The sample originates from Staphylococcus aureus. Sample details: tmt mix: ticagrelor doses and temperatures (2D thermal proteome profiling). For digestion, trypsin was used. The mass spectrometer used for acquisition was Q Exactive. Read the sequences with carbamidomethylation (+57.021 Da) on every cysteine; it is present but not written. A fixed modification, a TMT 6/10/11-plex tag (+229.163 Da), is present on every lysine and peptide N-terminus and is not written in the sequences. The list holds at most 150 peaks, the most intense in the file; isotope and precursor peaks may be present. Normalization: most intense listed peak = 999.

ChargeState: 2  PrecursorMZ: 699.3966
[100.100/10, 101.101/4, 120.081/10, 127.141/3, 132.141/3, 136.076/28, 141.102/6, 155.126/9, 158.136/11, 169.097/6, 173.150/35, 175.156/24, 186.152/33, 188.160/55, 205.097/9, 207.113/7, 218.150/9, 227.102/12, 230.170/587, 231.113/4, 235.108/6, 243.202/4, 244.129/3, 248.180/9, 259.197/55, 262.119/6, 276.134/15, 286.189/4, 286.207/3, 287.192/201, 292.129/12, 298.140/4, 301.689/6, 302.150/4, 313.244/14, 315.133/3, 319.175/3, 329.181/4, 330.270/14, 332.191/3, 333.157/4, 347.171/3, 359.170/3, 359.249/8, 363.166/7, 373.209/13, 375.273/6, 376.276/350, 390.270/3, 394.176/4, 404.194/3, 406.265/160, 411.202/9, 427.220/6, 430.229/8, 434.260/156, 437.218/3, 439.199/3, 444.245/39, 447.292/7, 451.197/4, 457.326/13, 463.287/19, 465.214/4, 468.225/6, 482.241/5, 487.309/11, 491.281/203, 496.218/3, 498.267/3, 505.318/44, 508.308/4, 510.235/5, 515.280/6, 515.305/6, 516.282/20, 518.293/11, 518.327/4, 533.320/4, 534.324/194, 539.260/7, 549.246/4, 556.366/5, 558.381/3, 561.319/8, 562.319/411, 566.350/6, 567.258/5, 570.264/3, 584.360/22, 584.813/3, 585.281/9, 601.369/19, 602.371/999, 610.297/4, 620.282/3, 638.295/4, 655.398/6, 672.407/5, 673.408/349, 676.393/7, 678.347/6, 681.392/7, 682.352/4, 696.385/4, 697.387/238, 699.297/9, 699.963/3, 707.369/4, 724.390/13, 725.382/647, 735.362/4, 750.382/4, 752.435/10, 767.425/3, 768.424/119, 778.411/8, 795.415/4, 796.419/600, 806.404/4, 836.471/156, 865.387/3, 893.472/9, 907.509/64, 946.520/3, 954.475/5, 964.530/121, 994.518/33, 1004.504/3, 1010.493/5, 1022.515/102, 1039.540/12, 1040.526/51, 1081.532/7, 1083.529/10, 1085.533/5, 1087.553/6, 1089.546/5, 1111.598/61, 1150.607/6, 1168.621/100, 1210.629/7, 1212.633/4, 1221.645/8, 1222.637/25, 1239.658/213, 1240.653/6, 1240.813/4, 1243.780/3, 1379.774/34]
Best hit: GFGAYAPEK (secure)
Modifications: only the fixed ones
Precursor error: +2.1 ppm
Explained intensity: 84%
Bond coverage: 8 of 8
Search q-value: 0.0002
Protein match: Beta-ketoacyl-[acyl-carrier-protein] synthase III (fabH, P68795)
Protein positions: 7-15
Fragment annotation: 120.081 Imm-F, 136.076 Imm-Y, 141.102 internal AP-CO, 169.097 internal AP, 205.097 internal FG, 207.113 internal AY-CO, 227.102 internal PE, 230.170 tag ion, 235.108 internal AY, 259.197 a1, 276.134 internal FGA, 287.192 b1, 292.129 internal GAY, 298.140 internal APE, 359.249 y1-NH3, 363.166 internal GAYA, 376.276 y1, 406.265 a2, 434.260 b2, 439.199 internal FGAY, 463.287 a3, 487.309 y2-H2O, 491.281 b3, 505.318 y2, 534.324 a4, 562.319 b4, 584.360 y3-H2O, 602.371 y3, 655.398 y4-H2O, 673.408 y4, 697.387 a5, 707.369 b5-H2O, 725.382 b5, 768.424 a6, 778.411 b6-H2O, 796.419 b6, 836.471 y5, 893.472 b7, 907.509 y6, 946.520 y7-H2O, 964.530 y7, 994.518 a8, 1004.504 b8-H2O, 1022.515 b8, 1111.598 y8